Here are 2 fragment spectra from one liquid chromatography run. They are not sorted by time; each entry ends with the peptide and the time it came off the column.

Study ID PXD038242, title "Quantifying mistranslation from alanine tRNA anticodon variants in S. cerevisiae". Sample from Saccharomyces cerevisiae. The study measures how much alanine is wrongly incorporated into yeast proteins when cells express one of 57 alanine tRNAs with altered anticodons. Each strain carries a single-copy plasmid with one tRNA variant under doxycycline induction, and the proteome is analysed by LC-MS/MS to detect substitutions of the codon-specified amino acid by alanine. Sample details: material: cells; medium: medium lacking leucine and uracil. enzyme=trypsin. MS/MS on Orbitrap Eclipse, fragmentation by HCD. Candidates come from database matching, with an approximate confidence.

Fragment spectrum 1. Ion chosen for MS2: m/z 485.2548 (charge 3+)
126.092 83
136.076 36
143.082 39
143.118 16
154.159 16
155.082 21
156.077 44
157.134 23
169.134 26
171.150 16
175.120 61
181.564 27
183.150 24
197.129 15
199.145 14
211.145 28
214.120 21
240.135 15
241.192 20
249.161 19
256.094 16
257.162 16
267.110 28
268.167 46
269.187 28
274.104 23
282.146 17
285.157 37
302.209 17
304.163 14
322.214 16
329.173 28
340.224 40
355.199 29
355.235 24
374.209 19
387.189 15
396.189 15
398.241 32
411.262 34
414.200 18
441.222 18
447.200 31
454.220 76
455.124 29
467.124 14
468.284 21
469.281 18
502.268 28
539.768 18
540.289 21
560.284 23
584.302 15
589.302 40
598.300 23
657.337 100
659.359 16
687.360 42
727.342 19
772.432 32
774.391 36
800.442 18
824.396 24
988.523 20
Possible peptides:
1. AAAAEK[Acetyl]NVPLYQH, very strong
Assigned peaks: y_5 = 657.337 | Imm-K(ac)-17 = 126.092 | y_1 = 156.077 | b_2 = 143.082 | b_4 = 285.157 | Imm-Y = 136.076 | y_3 = 447.200 | y_5^2 = 329.173 | y_2-17 = 267.110 | int. PLYQ = 502.268 | y_4 = 560.284 | b_3 = 214.120 | int. PLY = 374.209 | b_5 = 414.200 | Imm-K(ac) = 143.118 | a_4 = 257.162 | b_5-18 = 396.189 | b_6 = 584.302
Eluted at 38.4 min

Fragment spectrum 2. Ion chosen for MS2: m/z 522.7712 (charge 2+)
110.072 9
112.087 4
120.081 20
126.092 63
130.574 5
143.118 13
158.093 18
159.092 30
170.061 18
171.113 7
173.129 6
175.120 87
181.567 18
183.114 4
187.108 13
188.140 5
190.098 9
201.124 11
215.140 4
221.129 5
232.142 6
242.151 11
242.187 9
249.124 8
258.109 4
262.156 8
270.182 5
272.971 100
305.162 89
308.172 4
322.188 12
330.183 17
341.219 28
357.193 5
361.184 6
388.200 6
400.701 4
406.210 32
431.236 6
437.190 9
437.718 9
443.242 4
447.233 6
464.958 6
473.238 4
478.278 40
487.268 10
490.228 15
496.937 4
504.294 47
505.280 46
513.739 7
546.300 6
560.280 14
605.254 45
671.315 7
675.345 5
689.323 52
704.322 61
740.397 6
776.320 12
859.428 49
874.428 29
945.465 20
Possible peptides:
1. VAK[Acetyl]VDEEGR, very strong
Assigned peaks: y_1 = 175.120 | Imm-K(ac)-17 = 126.092 | y_6 = 704.322 | y_5 = 605.254 | y_7 = 874.428 | b_3 = 341.219 | y_8 = 945.465 | y_1-17 = 158.093 | y_4 = 490.228 | a_2 = 143.118 | y_7^2 = 437.718 | b_2 = 171.113 | y_3 = 361.184 | y_2 = 232.142 | Imm-R-17 = 112.087 | y_8^2 = 473.238
Eluted at 15.0 min